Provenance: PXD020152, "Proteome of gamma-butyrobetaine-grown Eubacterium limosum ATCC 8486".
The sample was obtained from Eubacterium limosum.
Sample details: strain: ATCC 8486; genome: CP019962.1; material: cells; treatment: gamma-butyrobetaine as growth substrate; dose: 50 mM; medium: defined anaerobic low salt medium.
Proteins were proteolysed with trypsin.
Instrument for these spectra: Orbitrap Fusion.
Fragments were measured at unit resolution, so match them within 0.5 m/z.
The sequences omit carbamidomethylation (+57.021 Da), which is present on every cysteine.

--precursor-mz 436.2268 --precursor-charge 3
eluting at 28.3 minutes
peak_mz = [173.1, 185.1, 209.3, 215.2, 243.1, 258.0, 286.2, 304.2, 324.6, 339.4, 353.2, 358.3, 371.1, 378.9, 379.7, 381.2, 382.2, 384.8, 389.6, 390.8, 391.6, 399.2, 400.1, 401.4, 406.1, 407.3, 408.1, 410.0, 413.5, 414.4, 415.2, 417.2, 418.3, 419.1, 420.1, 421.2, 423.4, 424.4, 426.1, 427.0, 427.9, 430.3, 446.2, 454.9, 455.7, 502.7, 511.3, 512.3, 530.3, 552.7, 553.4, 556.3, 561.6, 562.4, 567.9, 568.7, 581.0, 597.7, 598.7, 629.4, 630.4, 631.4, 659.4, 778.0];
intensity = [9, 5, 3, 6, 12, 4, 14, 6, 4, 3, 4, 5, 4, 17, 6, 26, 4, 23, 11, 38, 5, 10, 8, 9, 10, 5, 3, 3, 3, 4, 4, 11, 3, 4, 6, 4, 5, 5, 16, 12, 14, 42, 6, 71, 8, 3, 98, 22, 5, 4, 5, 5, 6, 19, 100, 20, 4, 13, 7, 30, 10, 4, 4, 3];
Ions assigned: none made
Peptide candidates: no confident match